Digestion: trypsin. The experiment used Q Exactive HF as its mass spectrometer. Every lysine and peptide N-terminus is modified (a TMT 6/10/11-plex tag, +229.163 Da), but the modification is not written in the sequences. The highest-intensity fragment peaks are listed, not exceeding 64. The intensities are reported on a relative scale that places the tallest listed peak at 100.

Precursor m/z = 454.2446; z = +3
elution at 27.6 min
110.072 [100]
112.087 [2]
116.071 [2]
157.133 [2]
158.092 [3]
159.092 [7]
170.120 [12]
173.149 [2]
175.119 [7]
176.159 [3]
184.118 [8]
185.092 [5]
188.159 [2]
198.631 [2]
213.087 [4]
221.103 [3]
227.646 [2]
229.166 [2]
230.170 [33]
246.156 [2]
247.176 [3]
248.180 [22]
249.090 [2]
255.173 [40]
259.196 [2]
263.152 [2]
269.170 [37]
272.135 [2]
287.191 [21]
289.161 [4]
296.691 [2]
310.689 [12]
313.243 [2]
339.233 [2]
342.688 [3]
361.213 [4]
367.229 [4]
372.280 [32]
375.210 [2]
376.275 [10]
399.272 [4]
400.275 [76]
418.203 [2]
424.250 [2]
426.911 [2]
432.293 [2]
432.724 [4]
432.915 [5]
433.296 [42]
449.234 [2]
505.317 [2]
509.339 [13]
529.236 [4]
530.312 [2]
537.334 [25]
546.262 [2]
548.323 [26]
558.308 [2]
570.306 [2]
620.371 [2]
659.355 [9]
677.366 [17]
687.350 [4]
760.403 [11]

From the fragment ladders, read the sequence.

The precursor's neutral mass is 1359.712 Da, given m/z 454.2446 and charge 3+.

Starting from water plus a proton (19.018), the y series reads from the C-terminus:
y1 376.275: +357.257 = K(+229.16)
y2 433.296: +57.021 = G
y3 548.323: +115.027 = D
y4 677.366: +129.043 = E
MH+ - last y ion: 683.35 = a stretch that the mass alone does not identify

b ladder as read from the N-terminus, with a proton (1.007) as the base:
b1 287.191: +286.184 = G with the terminal +229.16
b2 400.275: +113.084 = L/I
b3 537.334: +137.059 = H

Joining the ladders at b 537.334 and y 677.366: 147.03 = M(+15.99)

The peptide in the match is GLHM(+15.99)EDGK, at 1359.722 Da by calculation. The ladders do not distinguish L from I.

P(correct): 99%
Assigned peaks:
m/z 376.275: y1
m/z 433.296: y2
m/z 548.323: y3
m/z 677.366: y4
m/z 287.191: b1
m/z 400.275: b2
m/z 537.334: b3
m/z 269.170: b3^2
m/z 342.688: b4^2
m/z 530.312: y3-H2O
m/z 659.355: y4-H2O
m/z 760.403: y5-CH4SO
m/z 620.371: b4-CH4SO
m/z 259.196: a1
m/z 372.280: a2
m/z 509.339: a3
m/z 432.915: prec-CH4SO^3
m/z 110.072: H immonium
m/z 230.170: tag ion